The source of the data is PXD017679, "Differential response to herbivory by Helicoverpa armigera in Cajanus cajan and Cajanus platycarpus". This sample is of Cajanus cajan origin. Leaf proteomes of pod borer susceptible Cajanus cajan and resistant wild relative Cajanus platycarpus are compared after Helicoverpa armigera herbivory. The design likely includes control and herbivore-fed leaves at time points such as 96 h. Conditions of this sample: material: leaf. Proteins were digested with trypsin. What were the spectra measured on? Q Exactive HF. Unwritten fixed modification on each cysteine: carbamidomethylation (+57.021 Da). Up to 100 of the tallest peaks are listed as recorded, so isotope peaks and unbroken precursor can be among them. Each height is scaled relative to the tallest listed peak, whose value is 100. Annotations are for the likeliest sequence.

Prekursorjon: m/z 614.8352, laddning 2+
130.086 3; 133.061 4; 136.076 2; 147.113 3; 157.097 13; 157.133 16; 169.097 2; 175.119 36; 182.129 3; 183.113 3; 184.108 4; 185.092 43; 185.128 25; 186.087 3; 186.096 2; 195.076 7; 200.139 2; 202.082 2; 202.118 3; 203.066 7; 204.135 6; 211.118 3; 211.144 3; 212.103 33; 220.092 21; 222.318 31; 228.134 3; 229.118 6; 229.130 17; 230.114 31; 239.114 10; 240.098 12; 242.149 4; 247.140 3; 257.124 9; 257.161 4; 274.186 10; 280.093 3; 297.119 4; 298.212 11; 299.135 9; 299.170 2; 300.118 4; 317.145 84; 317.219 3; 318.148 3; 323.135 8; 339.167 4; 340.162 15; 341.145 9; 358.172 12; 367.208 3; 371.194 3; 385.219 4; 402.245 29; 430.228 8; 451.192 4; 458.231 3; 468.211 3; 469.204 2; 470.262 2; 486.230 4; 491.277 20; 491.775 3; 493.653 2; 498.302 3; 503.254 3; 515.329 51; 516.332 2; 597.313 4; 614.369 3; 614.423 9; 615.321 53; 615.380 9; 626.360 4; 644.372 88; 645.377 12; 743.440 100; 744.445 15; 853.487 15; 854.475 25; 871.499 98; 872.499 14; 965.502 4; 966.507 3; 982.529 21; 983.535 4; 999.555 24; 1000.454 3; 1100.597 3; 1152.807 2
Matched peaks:
175.119: y1 +R
274.186: y2 +V
402.245: y3 +Q
515.329: y4 +I
644.372: y5 +E
743.440: y6 +V
871.499: y7 +Q
999.555: y8 +Q
1100.597: y9 +T
230.114: b3 +GAT
358.172: b4 +Q
486.230: b5 +Q
257.161: y2-NH3
385.219: y3-NH3
498.302: y4-NH3
626.360: y5-H2O
853.487: y7-H2O
854.475: y7-NH3
982.529: y8-NH3
491.277: y8-H2O++
212.103: b3-H2O
340.162: b4-H2O
341.145: b4-NH3
469.204: b5-NH3
202.118: a3
200.139: QV-CO internal
228.134: QV internal
229.118: VE internal
229.130: QQ-CO internal
242.149: IQ internal
257.124: QQ internal
371.194: EIQ internal
470.262: QVEI internal
491.775: y8-H2O++ isotope
516.332: y4 isotope
645.377: y5 isotope
744.445: y6 isotope
872.499: y7 isotope
983.535: y8-NH3 isotope
Best candidate: GATQQVEIQVR
Confidence in the match: 99%
Lower-ranked matches: none found
PTMs: none | Calculated monoisotopic mass: 1227.6571 Da | Error: -1.1 ppm | Intensity explained: 60% | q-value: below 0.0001 | Protein: aspartate--tRNA ligase (KK1_004952, A0A151TZF2) | Organism: Cajanus cajan | Neutral mass: 1227.656 Da | Order taken from the database: G1-A2